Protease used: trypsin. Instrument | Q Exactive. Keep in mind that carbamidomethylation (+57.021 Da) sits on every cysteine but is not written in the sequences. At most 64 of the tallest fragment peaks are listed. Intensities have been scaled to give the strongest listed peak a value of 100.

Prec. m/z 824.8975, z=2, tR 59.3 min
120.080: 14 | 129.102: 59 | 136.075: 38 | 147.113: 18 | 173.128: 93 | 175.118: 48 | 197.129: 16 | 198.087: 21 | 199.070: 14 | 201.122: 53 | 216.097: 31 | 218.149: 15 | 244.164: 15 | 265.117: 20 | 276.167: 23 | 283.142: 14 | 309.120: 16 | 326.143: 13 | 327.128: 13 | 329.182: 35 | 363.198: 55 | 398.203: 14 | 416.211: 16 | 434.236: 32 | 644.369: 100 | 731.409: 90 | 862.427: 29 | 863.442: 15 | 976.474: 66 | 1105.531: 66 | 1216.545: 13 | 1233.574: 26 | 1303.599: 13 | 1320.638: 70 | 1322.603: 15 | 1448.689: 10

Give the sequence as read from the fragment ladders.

The precursor at m/z 824.8975, charge 2+, has a neutral mass of 1647.780 Da.

The y-ion series, read from the C-terminus, with a start of 19.018 (water plus a proton):
y1 175.118: +156.100 = R
y2 276.167: +101.049 = T
y3 363.198: +87.031 = S
y4 434.236: +71.038 = A
y6 644.369: +210.133 = possibly L/I + P
y7 731.409: +87.040 = S
y9 976.474: +245.065 = possibly M + N
y10 1105.531: +129.057 = E
y11 1233.574: +128.043 = Q
How far from the last y ion to MH+? 415.21 = residues left unassigned

b-ion ladder, read starting at the N-terminus, from a single proton (1.007):
b2 201.122: +200.115 = possibly L/I + S, or T + V
b3 329.182: +128.060 = Q
b4 416.211: +87.029 = S

That gives (200.115 Da)QSQE(245.065 Da)S(210.133 Da)ASTR; these steps do not settle the rest.

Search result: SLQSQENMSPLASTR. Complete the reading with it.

SL accounts for the 200.115 gap (calc. 200.116).
NM accounts for the 245.065 gap (calc. 245.083).
PL accounts for the 210.133 gap (calc. 210.137).
Calculated mass 1647.789 Da; observed 1647.780 Da.

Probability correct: 0.99
Ions assigned: y6+ at 644.369 | a2+ at 173.128 | y7+ at 731.409 | y12+ at 1320.638 | y10+ at 1105.531 | y9+ at 976.474 | y3+ at 363.198 | b2+ at 201.122 | y1+ at 175.118 | b3+ at 329.182 | y4+ at 434.236 | int(QS) at 216.097 | y11+ at 1233.574 | y2+ at 276.167 | int(QS-H2O) at 198.087 | b4+ at 416.211 | b4-H2O+ at 398.203 | y12-NH3+ at 1303.599 | y11-NH3+ at 1216.545 | y13+ at 1448.689